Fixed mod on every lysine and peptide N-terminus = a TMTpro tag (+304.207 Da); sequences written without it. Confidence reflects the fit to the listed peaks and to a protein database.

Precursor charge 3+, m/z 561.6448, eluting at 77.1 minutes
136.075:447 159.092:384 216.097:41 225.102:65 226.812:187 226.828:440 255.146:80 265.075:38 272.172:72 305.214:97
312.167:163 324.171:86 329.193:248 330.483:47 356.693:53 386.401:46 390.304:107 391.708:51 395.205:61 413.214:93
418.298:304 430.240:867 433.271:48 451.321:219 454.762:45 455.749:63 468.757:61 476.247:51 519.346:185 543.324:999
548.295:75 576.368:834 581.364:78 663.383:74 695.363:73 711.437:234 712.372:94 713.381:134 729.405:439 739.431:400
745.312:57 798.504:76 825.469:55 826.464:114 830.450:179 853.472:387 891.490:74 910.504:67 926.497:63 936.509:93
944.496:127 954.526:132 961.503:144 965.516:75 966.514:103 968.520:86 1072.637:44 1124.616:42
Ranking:
  LTGYNTWLTGPR (99%)
PTMs: only the fixed ones
Elemental formula: C71[13C]7H120N18[15N]2O21
Precursor mass error: +0.8 ppm
Bond coverage: 10 of 11
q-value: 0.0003
Precursor neutral mass: 1681.913 Da
Order not shown by the fragments: P11-R12
What each peak is: 136.075: imm Y | 159.092: imm W | 216.097: internal NT | 255.146: y2-NH3 | 272.172: y2 | 305.214: whole tag | 312.167: y3-NH3 | 329.193: y3 | 356.693: y6-NH3++ | 390.304: a1 | 413.214: y4-NH3 | 418.298: b1 | 430.240: y4 | 519.346: b2 | 543.324: y5 | 576.368: b3 | 711.437: a4 | 712.372: y6-NH3 | 729.405: y6 | 739.431: b4 | 830.450: y7 | 853.472: b5 | 936.509: b6-H2O | 944.496: y8 | 954.526: b6

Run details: Protease used: trypsin. Instrument for these spectra: Orbitrap Fusion Lumos.